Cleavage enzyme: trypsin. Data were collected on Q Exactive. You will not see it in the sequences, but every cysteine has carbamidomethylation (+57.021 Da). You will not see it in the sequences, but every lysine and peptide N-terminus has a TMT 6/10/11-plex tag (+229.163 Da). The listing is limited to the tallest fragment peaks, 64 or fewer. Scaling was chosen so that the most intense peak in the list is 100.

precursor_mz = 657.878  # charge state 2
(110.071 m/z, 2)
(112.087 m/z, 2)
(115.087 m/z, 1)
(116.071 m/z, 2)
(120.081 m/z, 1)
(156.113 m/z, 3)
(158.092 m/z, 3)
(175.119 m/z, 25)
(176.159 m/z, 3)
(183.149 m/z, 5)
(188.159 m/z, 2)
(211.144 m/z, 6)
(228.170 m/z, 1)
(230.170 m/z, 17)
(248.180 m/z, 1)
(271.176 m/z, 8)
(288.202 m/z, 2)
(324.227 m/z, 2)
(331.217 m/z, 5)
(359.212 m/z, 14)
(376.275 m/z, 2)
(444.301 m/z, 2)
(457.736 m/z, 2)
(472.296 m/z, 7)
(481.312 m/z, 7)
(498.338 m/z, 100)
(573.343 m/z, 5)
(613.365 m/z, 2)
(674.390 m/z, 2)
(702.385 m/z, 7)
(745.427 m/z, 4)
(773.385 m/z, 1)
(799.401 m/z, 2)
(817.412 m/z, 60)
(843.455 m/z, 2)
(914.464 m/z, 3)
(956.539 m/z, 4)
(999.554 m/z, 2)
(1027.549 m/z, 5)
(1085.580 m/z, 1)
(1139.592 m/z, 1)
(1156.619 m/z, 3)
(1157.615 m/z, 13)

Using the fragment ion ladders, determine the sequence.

Precursor at m/z 657.878 and 2+, hence neutral mass 1313.741 Da.

Here is the y series, read from the C-terminus and starting from water plus a proton (19.018):
y1 175.119: +156.101 = R
y2 288.202: +113.083 = L/I
y4 498.338: +210.136 = a gap (could be L/I + P, in either order)
y5 613.365: +115.027 = D
y7 843.455: +230.090 = a gap (could be E + T, or M + V, in either order)
y8 956.539: +113.084 = L/I
Last y ion to whole peptide (MH+): 358.21 = E with the terminal +229.16

b fragments, read from the N-terminus, starting with one proton (1.007):
b1 359.212: +358.205 = E with the terminal +229.16
b2 472.296: +113.084 = L/I
b3 573.343: +101.047 = T
b4 702.385: +129.042 = E
b5 817.412: +115.027 = D
b6 914.464: +97.052 = P
b7 1027.549: +113.085 = L/I
Between the last b ion and the whole peptide (MH+ - H2O): 269.19 = a gap (could be L/I + R, in either order)

Match = ELTEDPIIR, mass (calc.) = 1313.739 Da. These steps cannot tell L from I.

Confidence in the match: confident
Assigned peaks: 112.087 is Imm-R-NH3, 158.092 is y1-NH3, 175.119 is y1, 183.149 is int. PI-CO, 211.144 is int. PI, 230.170 is cleaved tag, 271.176 is y2-NH3, 288.202 is y2, 324.227 is int. PII, 331.217 is a1, 359.212 is b1, 444.301 is a2, 472.296 is b2, 481.312 is y4-NH3, 498.338 is y4, 573.343 is b3, 613.365 is y5, 674.390 is a4, 702.385 is b4, 799.401 is b5-H2O, 817.412 is b5, 843.455 is y7, 914.464 is b6, 956.539 is y8, 999.554 is a7, 1027.549 is b7